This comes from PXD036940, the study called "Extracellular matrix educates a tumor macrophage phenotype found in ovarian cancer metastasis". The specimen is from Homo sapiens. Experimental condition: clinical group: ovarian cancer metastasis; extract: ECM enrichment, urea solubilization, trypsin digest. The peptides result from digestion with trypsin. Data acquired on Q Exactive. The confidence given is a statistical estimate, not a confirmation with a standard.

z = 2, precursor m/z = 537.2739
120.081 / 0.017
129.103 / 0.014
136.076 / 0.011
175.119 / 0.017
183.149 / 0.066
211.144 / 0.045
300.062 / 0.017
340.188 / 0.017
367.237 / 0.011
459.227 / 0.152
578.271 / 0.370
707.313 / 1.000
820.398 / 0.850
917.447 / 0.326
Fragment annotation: y1 +R (175.119), y5 (578.271), y6 +E (707.313), y7 +L (820.398), y8 +P (917.447), y8(2+) (459.227), b3 +[+43.0058]-LPL (367.237), a1 (129.103), internal PL-28 (183.149), internal PL (211.144), internal PLE (340.188)
Sequence: [+43.0058]-LPLEGNTMR
Posterior probability: 90%
Chemical formula: C44H76N14O15S
Matched intensity: 98%
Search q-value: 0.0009
From protein: Nidogen-1 (NID1, P14543)
Taxon: Homo sapiens
Residues whose order the peaks leave open: G5-M8